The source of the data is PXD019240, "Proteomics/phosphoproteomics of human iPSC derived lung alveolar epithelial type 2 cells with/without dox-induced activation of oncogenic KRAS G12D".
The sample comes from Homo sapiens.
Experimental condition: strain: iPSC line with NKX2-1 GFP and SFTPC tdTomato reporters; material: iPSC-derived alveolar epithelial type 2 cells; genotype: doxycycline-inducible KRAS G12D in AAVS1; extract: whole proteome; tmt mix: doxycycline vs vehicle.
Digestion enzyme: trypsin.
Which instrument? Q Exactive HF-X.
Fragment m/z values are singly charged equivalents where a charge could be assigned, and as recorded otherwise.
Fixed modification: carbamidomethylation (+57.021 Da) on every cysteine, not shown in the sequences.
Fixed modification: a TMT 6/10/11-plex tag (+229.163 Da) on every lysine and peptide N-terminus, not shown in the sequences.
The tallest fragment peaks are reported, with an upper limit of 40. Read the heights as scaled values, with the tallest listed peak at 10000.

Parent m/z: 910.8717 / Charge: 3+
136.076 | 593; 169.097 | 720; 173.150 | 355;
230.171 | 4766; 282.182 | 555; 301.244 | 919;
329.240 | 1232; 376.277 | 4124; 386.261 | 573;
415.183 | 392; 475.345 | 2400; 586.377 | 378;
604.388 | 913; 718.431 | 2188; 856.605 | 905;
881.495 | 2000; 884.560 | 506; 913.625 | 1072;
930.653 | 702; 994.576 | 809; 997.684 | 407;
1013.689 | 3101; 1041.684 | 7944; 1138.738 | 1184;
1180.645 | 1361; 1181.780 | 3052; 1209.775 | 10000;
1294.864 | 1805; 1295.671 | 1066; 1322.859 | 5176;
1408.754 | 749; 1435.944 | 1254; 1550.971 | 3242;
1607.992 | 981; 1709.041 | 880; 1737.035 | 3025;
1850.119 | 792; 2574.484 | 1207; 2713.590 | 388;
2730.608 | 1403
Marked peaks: b_8 at 1209.775, b_6 at 1041.684, b_9 at 1322.859, intact tag at 230.171, y_1 at 376.277, b_11 at 1550.971, a_6 at 1013.689, a_8 at 1181.780, b_13 at 1737.035, y_2 at 475.345, y_4 at 718.431, y_5 at 881.495, a_9 at 1294.864, parent at 2730.608, y_8 at 1180.645, b_10 at 1435.944, b_1 at 329.240, b_7 at 1138.738, b_5 at 913.625, y_9 at 1295.671, b_12 at 1607.992, a_1 at 301.244, y_3 at 604.388, b_4 at 856.605, a_13 at 1709.041, y_6 at 994.576, b_14 at 1850.119, y_10 at 1408.754, internal-PA at 169.097, imm Y at 136.076, b_2 at 386.261, internal-PAI at 282.182, internal-IDGE at 415.183, y_3-H2O at 586.377
Proposed peptides:
- VGLKGQPAIIDGELYNEVK, probability 99%
Mods: only the fixed ones
Chemical formula: C116[13C]12H211N26[15N]3O35
Calculated monoisotopic mass: 2729.5936 Da
Mass error: -0.1 ppm
Backbone bonds with an ion: 17 of 18
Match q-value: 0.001
Protein's organism: Homo sapiens